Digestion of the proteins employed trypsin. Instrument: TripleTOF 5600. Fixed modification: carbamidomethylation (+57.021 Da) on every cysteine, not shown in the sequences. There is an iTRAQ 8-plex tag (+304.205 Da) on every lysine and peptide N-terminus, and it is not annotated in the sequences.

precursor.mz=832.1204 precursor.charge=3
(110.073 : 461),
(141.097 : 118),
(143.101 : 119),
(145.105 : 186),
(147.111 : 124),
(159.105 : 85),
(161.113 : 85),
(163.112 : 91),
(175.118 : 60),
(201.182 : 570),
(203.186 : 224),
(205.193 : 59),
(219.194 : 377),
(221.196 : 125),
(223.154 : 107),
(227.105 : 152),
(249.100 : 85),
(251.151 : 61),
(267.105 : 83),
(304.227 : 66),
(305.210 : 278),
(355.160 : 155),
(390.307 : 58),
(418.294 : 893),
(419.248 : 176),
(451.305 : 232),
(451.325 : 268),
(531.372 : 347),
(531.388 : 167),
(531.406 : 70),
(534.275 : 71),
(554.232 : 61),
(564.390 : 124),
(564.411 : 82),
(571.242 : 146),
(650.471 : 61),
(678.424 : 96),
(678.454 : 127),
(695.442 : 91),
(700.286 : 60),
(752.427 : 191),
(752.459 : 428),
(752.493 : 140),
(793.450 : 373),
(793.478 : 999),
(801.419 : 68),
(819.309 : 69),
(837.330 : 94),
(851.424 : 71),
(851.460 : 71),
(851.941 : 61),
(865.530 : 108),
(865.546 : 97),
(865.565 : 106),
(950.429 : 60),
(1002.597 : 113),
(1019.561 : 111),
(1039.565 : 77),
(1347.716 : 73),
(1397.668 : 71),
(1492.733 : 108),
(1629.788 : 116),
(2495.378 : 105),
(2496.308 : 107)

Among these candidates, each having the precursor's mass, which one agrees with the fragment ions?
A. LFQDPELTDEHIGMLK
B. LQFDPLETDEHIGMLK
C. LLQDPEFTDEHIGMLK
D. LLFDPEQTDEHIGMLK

D, LLFDPEQTDEHIGMLK. The b and y ions that match come to 10 for A, 10 for B, 11 for C and 15 for D.

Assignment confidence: firm, 99%
What each peak is:
110.073	imm(H)
223.154	internal-HI-CO
251.151	internal-HI
305.210	tag ion
355.160	internal-PEQ
390.307	a1
418.294	b1
451.325	y1
531.388	b2
564.411	y2
678.424	y3-NH3
678.454	b3
695.442	y3
752.459	y4
793.478	b4
851.460	y12^2
865.546	y5
1002.597	y6
1019.561	b6
1347.716	y9
1492.733	b10
1629.788	b11